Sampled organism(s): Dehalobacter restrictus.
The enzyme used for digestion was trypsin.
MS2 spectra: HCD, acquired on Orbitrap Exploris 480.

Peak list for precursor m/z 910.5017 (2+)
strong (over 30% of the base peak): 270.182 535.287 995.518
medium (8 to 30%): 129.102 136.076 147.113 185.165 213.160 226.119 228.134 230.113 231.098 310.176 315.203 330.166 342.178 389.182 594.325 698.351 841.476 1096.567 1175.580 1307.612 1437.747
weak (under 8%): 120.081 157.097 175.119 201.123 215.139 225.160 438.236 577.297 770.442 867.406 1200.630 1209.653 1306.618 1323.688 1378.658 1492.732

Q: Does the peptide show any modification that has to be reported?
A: No, there is none to report.

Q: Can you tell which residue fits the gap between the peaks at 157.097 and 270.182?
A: gap=113.085; residue=leucine or isoleucine (L/I); residue mass=113.084

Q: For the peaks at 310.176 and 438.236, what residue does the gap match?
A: Observed difference: 128.060. Matching residue: glutamine (Q). Residue mass: 128.059.

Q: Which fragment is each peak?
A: 147.113 y1 +K | 310.176 y2 +Y | 438.236 y3 +Q | 535.287 y4 +P | 698.351 y5 +Y | 995.518 y8 +PSL | 1096.567 y9 +T | 1209.653 y10 +L | 1323.688 y11 +N | 1437.747 y12 +N | 157.097 b2 +GV | 270.182 b3 +I | 594.325 b6-NH3 | 129.102 a2 | 185.165 internal VI-CO | 201.123 internal SL | 213.160 internal VI | 215.139 internal LT | 226.119 internal PQ | 228.134 internal LN | 342.178 internal LNN | 389.182 internal YPQ | 136.076 imm(Y)

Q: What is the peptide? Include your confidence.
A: GVILNNLTPSLYPQYK
Confidence in the match: 99%

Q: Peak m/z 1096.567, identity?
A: Peak at m/z 1096.567, assigned y9: the last 9 residues (TPSLYPQYK), charge 1+.

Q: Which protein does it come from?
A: Cobyrinate a,c-diamide synthase (cbiA, A0A857DJ70), residues 150 to 165.

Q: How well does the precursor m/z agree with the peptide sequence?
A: Calculated m/z: 910.5013; error: +0.5 ppm.

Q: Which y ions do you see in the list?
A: y1, y2, y3, y4, y5, y8, y9, y10, y11 and y12.